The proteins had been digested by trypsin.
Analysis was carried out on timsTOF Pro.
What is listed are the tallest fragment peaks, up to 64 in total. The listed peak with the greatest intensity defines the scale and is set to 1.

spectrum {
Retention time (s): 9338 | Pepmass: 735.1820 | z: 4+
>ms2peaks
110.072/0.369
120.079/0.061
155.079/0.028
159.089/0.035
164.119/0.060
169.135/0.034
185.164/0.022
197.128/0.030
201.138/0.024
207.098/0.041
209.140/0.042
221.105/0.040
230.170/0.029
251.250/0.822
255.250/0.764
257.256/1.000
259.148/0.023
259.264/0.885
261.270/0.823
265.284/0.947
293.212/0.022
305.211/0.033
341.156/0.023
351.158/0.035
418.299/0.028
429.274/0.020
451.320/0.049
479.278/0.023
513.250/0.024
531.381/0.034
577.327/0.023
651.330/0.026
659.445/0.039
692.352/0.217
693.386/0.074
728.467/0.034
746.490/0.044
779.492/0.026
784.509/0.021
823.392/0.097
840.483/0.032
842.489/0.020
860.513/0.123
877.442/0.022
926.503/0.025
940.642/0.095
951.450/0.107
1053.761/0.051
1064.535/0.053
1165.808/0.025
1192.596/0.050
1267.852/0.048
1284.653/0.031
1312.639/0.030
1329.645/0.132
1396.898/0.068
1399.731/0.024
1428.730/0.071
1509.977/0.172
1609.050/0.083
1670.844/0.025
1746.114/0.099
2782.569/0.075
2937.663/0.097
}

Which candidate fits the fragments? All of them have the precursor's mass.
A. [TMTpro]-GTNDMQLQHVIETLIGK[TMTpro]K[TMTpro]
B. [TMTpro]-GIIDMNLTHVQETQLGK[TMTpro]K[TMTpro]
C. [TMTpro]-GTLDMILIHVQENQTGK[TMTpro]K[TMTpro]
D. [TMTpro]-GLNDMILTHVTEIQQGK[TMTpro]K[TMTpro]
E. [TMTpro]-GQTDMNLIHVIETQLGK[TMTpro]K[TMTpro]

Best fit: A

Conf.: near certain, 99%
Interpreted peaks: 110.072 = immonium H | 692.352 = b4 | 1509.977 = y8 | 1329.645 = b9 | 951.450 = b6 | 1746.114 = y10 | 823.392 = b5 | 940.642 = y3 | 1609.050 = y9 | 1428.730 = b10 | 1396.898 = y7 | 1064.535 = b7 | 1192.596 = b8 | 451.320 = y1 | 1267.852 = y6 | 746.490 = y8-H2O++ | 305.211 = tag ion | 1670.844 = b12 | 577.327 = b3 | 877.442 = b13-H2O++